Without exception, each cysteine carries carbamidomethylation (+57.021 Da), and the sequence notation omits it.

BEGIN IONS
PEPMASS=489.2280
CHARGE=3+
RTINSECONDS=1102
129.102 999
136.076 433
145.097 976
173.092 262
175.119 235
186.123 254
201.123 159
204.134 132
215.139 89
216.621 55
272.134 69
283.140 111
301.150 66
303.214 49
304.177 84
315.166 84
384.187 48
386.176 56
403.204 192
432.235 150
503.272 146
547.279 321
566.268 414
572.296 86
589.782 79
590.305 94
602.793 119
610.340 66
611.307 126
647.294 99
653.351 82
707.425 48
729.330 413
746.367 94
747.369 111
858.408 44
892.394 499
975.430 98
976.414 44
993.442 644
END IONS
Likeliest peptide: TADGKTYYYNNR, 0.99
Modifications: none
Elemental formula: C64H92N18O22
Bond coverage: 8 of 11
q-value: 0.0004
Source protein: Transcription elongation regulator 1 (TCERG1, O14776)
Location: 440-451
Organism: Homo sapiens
Observed mass: 1464.662 Da
Fragment matches:
mz,ion
136.076,imm. Y
145.097,a2
173.092,b2
175.119,y1
186.123,int. GK
272.134,y2-NH3
301.150,int. DGK
386.176,y3-NH3
403.204,y3
566.268,y4
589.782,y9 2+
647.294,y10 2+
729.330,y5
892.394,y6
975.430,y7-H2O
976.414,y7-NH3
993.442,y7

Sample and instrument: Source species: Homo sapiens. The peptides come from proteins digested with trypsin. Precursors were fragmented using HCD.